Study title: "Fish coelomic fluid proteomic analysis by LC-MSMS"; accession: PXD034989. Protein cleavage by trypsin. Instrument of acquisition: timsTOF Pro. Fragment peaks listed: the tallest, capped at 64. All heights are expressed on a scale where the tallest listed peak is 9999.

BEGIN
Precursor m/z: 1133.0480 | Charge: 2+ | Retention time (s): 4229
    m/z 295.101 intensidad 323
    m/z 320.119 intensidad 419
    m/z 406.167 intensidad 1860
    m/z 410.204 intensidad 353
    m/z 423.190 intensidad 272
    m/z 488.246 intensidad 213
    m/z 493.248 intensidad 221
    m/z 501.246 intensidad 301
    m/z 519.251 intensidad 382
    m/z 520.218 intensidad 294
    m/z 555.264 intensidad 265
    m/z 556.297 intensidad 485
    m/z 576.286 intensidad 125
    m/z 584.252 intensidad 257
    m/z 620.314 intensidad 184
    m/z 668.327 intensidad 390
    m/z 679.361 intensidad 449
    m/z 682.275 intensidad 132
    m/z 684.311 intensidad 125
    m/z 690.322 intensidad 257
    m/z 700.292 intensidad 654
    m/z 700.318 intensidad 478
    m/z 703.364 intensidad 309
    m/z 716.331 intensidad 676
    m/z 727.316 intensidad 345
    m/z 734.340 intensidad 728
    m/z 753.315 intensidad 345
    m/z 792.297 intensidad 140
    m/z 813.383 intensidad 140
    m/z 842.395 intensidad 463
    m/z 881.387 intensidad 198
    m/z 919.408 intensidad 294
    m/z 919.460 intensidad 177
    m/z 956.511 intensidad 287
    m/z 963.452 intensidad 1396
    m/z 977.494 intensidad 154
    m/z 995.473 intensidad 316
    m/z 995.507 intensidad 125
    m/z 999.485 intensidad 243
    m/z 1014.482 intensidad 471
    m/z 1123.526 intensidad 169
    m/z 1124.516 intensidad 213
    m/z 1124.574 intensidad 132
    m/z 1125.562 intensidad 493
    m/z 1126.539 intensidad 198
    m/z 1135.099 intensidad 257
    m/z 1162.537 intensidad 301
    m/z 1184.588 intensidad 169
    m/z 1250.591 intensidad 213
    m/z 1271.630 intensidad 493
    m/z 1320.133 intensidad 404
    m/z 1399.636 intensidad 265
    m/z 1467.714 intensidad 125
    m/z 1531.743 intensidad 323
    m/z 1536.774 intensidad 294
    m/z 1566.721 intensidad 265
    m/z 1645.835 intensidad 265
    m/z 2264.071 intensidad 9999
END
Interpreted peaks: {"406.167": "b3", "501.246": "b4-H2O", "519.251": "b4", "679.361": "y6", "716.331": "b6-H2O", "734.340": "b6", "813.383": "b7-H2O", "1014.482": "y9", "1124.516": "parent-NH3 2+", "1162.537": "b10-H2O", "1184.588": "y11", "1271.630": "y12", "1531.743": "y14"}
Suggested sequence: NQYLTNPYSVAM(ox)TSYALANK
Conf.: 90%
Theoretical neutral mass: 2264.0783 Da | Intensity explained: 22% | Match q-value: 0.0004 | Precursor neutral mass: 2264.081 Da